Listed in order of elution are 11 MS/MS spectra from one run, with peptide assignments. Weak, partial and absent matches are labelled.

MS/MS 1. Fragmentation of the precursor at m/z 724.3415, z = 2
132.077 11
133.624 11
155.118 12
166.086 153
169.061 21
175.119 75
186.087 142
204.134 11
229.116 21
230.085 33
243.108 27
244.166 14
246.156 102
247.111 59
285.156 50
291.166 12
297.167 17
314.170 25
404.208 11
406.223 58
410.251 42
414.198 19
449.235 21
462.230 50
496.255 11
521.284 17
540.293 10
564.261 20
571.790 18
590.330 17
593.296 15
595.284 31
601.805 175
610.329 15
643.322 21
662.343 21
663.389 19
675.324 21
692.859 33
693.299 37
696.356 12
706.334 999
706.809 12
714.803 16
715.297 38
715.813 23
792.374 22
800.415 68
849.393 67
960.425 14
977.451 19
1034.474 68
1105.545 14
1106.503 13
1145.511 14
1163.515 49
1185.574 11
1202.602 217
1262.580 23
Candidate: no confident match

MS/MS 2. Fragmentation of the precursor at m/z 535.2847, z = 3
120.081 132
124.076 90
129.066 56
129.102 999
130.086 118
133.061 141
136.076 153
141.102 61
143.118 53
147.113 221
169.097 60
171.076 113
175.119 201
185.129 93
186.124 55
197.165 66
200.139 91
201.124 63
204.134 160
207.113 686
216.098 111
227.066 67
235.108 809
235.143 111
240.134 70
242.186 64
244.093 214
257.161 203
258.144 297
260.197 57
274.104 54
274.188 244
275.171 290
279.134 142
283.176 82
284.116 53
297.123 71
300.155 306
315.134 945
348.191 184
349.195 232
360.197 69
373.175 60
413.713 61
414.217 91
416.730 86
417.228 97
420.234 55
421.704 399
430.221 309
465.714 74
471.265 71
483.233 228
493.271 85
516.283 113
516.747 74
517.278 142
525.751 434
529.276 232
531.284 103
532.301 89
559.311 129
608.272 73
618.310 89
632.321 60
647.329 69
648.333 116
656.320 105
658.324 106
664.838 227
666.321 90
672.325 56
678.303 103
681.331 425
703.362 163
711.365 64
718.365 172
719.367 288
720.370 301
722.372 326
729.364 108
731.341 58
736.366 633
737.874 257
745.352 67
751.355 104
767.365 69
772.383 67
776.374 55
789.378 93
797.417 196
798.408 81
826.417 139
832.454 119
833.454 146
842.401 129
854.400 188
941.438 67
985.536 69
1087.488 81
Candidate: KLSSDSPGKAELDQK at M+1, probability 0.99
Explained peaks: y(1)-H2O+ (129.102), y(1)-NH3+ (130.086), y(1)+ (147.113), b(2)+ (242.186), y(2)-H2O+ (257.161), y(2)-NH3+ (258.144), y(2)+ (275.171), y(3)-NH3+ (373.175), y(9)++ (493.271), parent-NH3+++ (529.276), b(6)+ (618.310), y(5)+ (632.321), b(13)-NH3++ (656.320), b(13)++ (664.838), y(13)-H2O++ (672.325), y(13)++ (681.331), y(6)+ (703.362), y(14)-NH3++ (729.364), y(14)++ (737.874), b(8)+ (772.383), y(9)+ (985.536)

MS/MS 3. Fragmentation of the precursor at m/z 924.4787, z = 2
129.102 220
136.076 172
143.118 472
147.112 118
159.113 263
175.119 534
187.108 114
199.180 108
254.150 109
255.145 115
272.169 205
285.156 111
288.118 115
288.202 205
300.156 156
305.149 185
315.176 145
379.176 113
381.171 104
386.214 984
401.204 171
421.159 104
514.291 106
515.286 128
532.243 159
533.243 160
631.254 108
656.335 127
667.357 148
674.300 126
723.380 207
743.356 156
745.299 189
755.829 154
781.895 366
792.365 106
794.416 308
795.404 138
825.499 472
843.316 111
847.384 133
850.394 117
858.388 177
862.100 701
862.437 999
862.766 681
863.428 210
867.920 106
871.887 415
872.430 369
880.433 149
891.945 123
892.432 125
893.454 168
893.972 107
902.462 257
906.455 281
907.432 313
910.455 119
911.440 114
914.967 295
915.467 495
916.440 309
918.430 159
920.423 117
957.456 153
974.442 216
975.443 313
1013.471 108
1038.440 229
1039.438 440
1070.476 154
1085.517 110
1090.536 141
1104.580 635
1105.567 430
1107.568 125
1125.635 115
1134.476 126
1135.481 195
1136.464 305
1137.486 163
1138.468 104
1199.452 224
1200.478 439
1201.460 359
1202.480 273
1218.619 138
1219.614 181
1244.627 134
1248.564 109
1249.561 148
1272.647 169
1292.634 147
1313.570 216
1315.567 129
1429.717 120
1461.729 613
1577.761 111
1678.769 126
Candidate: LREAGLSSIQSGFDNPR at M+1, probability 0.80
Explained peaks: y(1)+ (175.119), y(2)-NH3+ (255.145), y(2)+ (272.169), y(3)+ (386.214), y(7)+ (792.365), parent-H2O++ (914.967), parent-NH3++ (915.467), y(8)+ (920.423), b(14)+ (1461.729), y(15)+ (1577.761)

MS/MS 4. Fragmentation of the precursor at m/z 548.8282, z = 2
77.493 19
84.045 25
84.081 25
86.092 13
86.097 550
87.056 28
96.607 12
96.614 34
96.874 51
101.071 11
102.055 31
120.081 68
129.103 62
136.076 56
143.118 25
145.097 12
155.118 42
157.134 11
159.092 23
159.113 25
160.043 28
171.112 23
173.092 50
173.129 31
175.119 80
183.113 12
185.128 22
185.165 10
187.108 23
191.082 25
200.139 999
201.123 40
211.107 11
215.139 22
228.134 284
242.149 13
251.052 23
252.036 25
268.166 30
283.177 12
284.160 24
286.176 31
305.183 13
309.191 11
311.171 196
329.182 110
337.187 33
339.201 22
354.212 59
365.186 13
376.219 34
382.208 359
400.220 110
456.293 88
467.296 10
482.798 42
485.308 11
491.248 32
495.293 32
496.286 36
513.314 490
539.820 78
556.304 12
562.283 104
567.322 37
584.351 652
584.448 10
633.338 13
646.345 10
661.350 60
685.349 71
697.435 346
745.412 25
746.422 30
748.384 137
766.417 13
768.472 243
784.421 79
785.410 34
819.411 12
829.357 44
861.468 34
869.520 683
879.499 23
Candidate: [Carbamidomethyl]-GLTAIAGPLAR, probability 0.65
Explained peaks: immonium L/I (86.097), a(1)+ (87.056), int. TA-CO (145.097), int. AI-CO (157.134), int. TA (173.092), y(1)+ (175.119), int. AI (185.128), a(2)+ (200.139), int. LT (215.139), b(2)+ (228.134), int. IAG (242.149), int. GPL (268.166), int. LTA (286.176), b(3)-H2O+ (311.171), b(3)+ (329.182), int. IAGP (339.201), b(4)-H2O+ (382.208), b(4)+ (400.220), y(4)+ (456.293), y(10)-H2O++ (482.798), b(5)-H2O+ (495.293), y(5)-NH3+ (496.286), y(5)+ (513.314), parent-H2O++ (539.820), y(6)-NH3+ (567.322), y(7)+ (697.435), y(8)+ (768.472), y(9)+ (869.520)

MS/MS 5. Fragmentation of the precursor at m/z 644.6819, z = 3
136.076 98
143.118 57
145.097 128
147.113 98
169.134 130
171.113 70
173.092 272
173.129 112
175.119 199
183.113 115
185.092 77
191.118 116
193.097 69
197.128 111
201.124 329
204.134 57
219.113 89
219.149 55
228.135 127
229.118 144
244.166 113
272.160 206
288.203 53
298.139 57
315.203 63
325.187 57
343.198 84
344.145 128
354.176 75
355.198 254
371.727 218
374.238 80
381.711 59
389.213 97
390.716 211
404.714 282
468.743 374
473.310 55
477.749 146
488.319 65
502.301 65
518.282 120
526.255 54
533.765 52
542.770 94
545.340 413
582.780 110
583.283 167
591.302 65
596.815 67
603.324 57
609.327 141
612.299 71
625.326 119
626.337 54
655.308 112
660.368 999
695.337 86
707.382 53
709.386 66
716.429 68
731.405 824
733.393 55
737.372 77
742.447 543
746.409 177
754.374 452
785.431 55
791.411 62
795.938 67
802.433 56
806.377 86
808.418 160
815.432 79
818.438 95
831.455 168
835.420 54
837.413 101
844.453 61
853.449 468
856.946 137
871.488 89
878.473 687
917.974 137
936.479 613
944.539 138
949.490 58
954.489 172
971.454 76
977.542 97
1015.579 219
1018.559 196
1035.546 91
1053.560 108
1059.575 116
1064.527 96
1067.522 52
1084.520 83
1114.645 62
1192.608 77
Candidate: VPQQTAEVTVFAN[Deamidated]GTVIR at M+1, probability 0.90
Explained peaks: a(2)+ (169.134), y(1)+ (175.119), b(2)+ (197.128), y(2)+ (288.203), b(3)+ (325.187), int. PQQ (354.176), y(4)+ (488.319), y(5)+ (545.340), b(6)+ (625.326), int. PQQTAE (655.308), y(6)+ (660.368), y(7)+ (731.405), b(7)+ (754.374), b(8)+ (853.449), y(8)+ (878.473), b(9)-H2O+ (936.479), b(9)+ (954.489), y(9)+ (977.542), b(10)-H2O+ (1035.546), b(10)+ (1053.560)

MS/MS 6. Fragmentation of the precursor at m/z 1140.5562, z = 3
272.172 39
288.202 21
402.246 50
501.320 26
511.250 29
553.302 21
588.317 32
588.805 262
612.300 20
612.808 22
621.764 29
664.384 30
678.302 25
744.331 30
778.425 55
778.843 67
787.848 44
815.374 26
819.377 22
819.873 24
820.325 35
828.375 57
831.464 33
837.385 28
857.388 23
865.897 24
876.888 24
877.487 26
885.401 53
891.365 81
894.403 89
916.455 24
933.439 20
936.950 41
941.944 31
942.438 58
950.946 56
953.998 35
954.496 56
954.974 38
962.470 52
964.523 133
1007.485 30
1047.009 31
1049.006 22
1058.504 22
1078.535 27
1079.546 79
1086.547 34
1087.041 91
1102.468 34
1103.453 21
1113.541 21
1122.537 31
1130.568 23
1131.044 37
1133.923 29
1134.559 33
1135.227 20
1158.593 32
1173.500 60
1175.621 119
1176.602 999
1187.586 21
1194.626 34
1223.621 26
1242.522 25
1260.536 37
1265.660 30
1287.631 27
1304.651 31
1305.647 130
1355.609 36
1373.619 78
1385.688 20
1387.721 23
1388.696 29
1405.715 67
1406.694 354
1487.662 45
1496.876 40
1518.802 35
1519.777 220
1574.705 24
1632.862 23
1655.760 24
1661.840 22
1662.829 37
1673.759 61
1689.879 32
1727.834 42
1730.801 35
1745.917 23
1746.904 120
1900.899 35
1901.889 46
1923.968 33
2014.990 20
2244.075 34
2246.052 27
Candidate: AAEYM[Oxidation]THAPNASINSVGGIITEPN[Deamidated]SVNYVNLR, probability 0.95
Explained peaks: y(2)+ (288.202), y(3)+ (402.246), y(4)+ (501.320), y(10)++ (588.805), b(12)-H2O++ (621.764), y(5)+ (664.384), b(13)-H2O++ (678.302), b(14)++ (744.331), y(6)+ (778.425), b(15)-H2O++ (778.843), b(15)++ (787.848), b(7)+ (820.325), b(16)-H2O++ (828.375), b(16)++ (837.385), b(17)-NH3++ (857.388), b(17)++ (865.897), y(7)+ (877.487), b(18)-H2O++ (885.401), b(8)+ (891.365), b(18)++ (894.403), b(19)-H2O++ (941.944), b(19)-NH3++ (942.438), b(19)++ (950.946), y(8)+ (964.523), b(20)++ (1007.485), b(21)-H2O++ (1049.006), y(9)+ (1079.546), b(10)+ (1102.468), b(22)-H2O++ (1113.541), b(22)++ (1122.537), parent-H2O+++ (1134.559), y(10)-H2O+ (1158.593), b(11)+ (1173.500), y(10)+ (1176.602), b(12)-H2O+ (1242.522), b(12)+ (1260.536), y(11)-H2O+ (1287.631), y(11)+ (1305.647), b(13)-H2O+ (1355.609), b(13)+ (1373.619), y(12)-H2O+ (1388.696), y(12)+ (1406.694), b(14)+ (1487.662), y(13)+ (1519.777), b(15)+ (1574.705), y(14)+ (1632.862), b(16)-H2O+ (1655.760), b(16)+ (1673.759), y(15)+ (1689.879), b(17)+ (1730.801), y(16)+ (1746.904), b(19)+ (1900.899), b(19)+ 13C (1901.889), b(22)+ (2244.075)

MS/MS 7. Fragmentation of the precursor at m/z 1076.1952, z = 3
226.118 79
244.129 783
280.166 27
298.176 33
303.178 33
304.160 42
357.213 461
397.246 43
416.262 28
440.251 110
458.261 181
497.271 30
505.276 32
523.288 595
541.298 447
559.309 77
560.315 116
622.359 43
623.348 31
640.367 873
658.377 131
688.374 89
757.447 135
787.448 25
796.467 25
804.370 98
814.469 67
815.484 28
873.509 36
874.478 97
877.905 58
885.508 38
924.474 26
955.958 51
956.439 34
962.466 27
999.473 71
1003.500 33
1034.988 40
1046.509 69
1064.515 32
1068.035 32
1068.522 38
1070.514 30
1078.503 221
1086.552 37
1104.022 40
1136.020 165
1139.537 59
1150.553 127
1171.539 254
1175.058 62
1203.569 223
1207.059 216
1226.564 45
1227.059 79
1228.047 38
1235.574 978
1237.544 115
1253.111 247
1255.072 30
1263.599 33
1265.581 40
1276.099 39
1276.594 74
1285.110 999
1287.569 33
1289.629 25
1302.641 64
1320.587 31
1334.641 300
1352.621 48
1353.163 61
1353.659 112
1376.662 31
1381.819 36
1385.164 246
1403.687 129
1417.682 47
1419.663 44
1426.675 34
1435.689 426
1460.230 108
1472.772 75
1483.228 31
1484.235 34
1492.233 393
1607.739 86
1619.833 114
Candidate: [Carbamidomethyl]-SVITTVVGAADSASRFPSASDM[Oxidation]ESVQGSIQR, probability 0.75
Explained peaks: b(2)-H2O+ (226.118), b(2)+ (244.129), y(2)+ (303.178), b(3)+ (357.213), y(3)+ (416.262), b(4)-H2O+ (440.251), b(4)+ (458.261), b(5)-H2O+ (541.298), b(5)+ (559.309), y(5)+ (560.315), b(6)-H2O+ (640.367), b(6)+ (658.377), y(6)+ (688.374), b(7)+ (757.447), y(7)+ (787.448), b(8)-H2O+ (796.467), y(15)++ (804.370), b(8)+ (814.469), y(8)+ (874.478), y(16)++ (877.905), b(9)+ (885.508), y(17)++ (955.958), y(18)++ (999.473), y(19)++ (1034.988), y(20)-CH4SO++ (1046.509), parent-NH3+++ (1070.514), y(20)++ (1078.503), y(10)-CH4SO+ (1086.552), b(22)-NH3++ (1104.022), y(21)++ (1136.020), y(22)-CH4SO++ (1139.537), y(10)+ (1150.553), y(22)++ (1171.539), y(23)-CH4SO++ (1175.058), y(24)-CH4SO++ (1203.569), y(23)++ (1207.059), y(24)-H2O++ (1226.564), y(24)-NH3++ (1227.059), y(24)++ (1235.574), y(25)-CH4SO++ (1253.111), y(11)+ (1265.581), y(25)-H2O++ (1276.099), y(25)-NH3++ (1276.594), y(25)++ (1285.110), y(26)-CH4SO++ (1302.641), y(26)++ (1334.641), y(12)+ (1352.621), y(27)-CH4SO++ (1353.163), y(27)-CH4SO++ 13C (1353.659), y(27)-NH3++ (1376.662), y(27)++ (1385.164), y(28)-CH4SO++ (1403.687), y(28)-H2O++ (1426.675), y(28)++ (1435.689), y(29)-CH4SO++ (1460.230), b(15)+ (1472.772), y(29)-H2O++ (1483.228), y(29)++ (1492.233), y(15)+ (1607.739), b(16)+ (1619.833)

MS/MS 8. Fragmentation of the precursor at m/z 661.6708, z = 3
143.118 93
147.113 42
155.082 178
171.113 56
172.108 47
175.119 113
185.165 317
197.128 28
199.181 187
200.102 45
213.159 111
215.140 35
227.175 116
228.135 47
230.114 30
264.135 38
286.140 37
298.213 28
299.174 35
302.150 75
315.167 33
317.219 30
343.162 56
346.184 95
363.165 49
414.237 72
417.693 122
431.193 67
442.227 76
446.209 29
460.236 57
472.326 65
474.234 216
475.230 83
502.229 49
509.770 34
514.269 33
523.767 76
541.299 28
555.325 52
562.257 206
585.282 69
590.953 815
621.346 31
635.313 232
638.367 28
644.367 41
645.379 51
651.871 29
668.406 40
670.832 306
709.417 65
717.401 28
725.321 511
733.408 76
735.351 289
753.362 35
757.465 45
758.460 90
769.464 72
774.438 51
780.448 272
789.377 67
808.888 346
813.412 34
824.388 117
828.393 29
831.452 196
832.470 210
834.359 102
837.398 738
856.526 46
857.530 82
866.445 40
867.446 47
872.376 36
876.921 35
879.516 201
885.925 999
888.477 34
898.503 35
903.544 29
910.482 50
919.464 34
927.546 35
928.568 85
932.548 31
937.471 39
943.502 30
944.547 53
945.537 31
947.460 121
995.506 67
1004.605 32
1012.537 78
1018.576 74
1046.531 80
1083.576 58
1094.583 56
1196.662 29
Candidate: no reliable match

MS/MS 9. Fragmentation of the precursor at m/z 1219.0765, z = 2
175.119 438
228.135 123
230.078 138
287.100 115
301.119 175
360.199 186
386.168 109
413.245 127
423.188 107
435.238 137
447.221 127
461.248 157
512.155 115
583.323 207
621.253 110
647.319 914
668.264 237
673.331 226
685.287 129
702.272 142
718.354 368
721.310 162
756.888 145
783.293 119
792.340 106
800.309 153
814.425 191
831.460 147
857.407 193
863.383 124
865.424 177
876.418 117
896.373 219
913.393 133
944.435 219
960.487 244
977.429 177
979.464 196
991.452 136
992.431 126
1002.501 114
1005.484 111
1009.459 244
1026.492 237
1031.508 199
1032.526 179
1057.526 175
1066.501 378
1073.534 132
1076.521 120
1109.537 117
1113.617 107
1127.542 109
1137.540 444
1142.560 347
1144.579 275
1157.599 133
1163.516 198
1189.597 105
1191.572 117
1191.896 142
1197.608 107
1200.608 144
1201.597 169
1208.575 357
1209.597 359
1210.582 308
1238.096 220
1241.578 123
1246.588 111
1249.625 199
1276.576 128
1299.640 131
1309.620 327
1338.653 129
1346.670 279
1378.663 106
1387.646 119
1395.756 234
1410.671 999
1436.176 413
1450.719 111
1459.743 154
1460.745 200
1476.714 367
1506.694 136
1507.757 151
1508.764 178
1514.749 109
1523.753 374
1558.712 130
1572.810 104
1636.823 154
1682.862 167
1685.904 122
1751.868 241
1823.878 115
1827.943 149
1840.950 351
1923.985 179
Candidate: NDGVNNADLITTAASNFAPDM[Oxidation]IR at M+1, probability 0.99
Explained peaks: y(1)+ (175.119), b(2)+ (230.078), b(3)+ (287.100), b(4)+ (386.168), y(3)+ (435.238), y(5)-CH4SO+ (583.323), y(5)+ (647.319), b(7)-NH3+ (668.264), b(7)+ (685.287), y(6)+ (718.354), b(8)-NH3+ (783.293), b(8)+ (800.309), y(7)+ (865.424), b(9)-NH3+ (896.373), b(9)+ (913.393), y(8)+ (979.464), y(9)-CH4SO+ (1002.501), b(10)-NH3+ (1009.459), b(10)+ (1026.492), y(9)+ (1066.501), y(10)-CH4SO+ (1073.534), b(11)-H2O+ (1109.537), b(11)+ (1127.542), y(10)+ (1137.540), y(11)-CH4SO+ (1144.579), y(11)+ (1208.575), b(12)-H2O+ (1210.582), y(12)+ (1309.620), y(13)-CH4SO+ (1346.670), y(13)+ (1410.671), y(14)+ (1523.753), y(15)+ (1636.823), y(16)+ (1751.868)

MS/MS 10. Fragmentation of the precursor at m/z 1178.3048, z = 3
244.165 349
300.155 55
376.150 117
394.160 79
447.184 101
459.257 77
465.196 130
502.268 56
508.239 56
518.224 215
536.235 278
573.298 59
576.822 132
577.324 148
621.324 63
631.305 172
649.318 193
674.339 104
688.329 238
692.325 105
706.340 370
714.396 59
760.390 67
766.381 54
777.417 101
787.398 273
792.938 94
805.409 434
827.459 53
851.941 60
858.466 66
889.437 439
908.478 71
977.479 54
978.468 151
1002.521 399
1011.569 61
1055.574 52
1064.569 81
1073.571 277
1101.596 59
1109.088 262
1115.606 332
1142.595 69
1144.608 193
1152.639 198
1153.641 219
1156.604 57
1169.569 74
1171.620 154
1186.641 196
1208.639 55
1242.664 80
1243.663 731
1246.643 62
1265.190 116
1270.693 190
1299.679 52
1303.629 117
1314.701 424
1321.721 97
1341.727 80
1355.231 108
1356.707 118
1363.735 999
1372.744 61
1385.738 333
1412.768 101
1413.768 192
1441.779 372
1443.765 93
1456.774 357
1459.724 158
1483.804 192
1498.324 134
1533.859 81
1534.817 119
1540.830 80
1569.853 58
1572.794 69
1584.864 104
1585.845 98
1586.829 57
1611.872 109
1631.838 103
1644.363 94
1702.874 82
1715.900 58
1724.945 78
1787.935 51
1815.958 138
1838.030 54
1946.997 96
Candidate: ETYAALGVPTGSASRAVAIMKAAAGALITNTNSQPK at M+2, probability 0.90
Explained peaks: y(2)+ (244.165), b(3)-H2O+ (376.150), b(3)+ (394.160), b(4)-H2O+ (447.184), y(4)+ (459.257), b(4)+ (465.196), a(5)+ (508.239), b(5)-H2O+ (518.224), b(5)+ (536.235), y(5)+ (573.298), a(6)+ (621.324), b(6)-H2O+ (631.305), b(6)+ (649.318), b(7)-H2O+ (688.329), b(7)+ (706.340), a(8)+ (777.417), b(8)-H2O+ (787.398), y(16)++ (792.938), b(8)+ (805.409), b(18)++ (851.941), y(17)++ (858.466), y(8)+ (889.437), b(19)++ (908.478), y(9)+ (1002.521), b(22)-H2O++ (1064.569), b(22)++ (1073.571), b(23)++ (1109.088), y(10)+ (1115.606), b(24)++ (1144.608), parent-H2O+++ (1171.620), y(11)+ (1186.641), b(26)++ (1208.639), y(12)+ (1243.663), y(13)+ (1314.701), b(28)++ (1321.721), y(28)-NH3++ (1355.231), y(28)++ (1363.735), y(14)+ (1385.738), y(30)++ (1441.779), y(15)+ (1456.774), y(31)++ (1498.324), y(16)+ (1584.864), b(17)+ (1631.838), b(34)++ (1644.363), b(18)+ (1702.874), y(17)+ (1715.900), b(19)+ (1815.958), b(20)+ (1946.997)

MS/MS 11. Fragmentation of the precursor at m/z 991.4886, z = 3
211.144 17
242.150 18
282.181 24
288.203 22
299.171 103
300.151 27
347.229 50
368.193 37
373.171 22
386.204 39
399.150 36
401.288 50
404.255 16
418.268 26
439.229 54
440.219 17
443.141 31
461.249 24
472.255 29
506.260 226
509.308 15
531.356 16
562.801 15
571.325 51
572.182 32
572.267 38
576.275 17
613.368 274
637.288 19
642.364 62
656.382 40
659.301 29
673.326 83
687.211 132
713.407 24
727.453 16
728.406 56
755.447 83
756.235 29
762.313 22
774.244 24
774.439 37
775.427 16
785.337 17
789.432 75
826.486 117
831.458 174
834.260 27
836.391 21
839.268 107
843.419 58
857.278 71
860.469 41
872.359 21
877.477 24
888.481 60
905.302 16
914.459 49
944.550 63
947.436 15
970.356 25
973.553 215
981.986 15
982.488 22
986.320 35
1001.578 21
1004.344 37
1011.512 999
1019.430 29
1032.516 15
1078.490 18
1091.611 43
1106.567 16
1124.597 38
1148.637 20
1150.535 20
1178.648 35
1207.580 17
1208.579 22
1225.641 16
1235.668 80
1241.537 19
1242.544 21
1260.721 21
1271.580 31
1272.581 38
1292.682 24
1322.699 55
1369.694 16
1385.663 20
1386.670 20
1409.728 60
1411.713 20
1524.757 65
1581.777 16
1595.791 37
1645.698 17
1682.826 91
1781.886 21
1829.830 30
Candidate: ALPLGGFVAFPDDDEDSTIPADDPDLLR at M+1, probability 0.90
Explained peaks: int. LP (211.144), b(3)+ (282.181), y(2)+ (288.203), int. PADD (399.150), y(3)+ (401.288), int. PDDD (443.141), int. PLGGF (472.255), y(9)++ (506.260), b(6)+ (509.308), y(10)++ (562.801), int. PLGGFV (571.325), int. PDDDE (572.182), y(5)+ (613.368), b(7)+ (656.382), int. PDDDED (687.211), a(8)+ (727.453), b(8)+ (755.447), b(9)+ (826.486), y(15)++ (836.391), y(7)+ (843.419), y(8)+ (914.459), b(10)+ (973.553), y(9)+ (1011.512), y(10)+ (1124.597), y(11)+ (1225.641), b(18)-H2O+ (1829.830)

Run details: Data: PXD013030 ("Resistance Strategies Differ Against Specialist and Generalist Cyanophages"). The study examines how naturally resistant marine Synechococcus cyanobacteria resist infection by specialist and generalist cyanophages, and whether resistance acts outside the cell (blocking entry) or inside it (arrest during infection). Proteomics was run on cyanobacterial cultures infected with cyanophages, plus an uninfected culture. Sample details: organism: Synechococcus; treatment: cyanophage infection. Enzymatic digestion was performed using trypsin. Spectra were acquired by HCD fragmentation; the instrument was Q Exactive.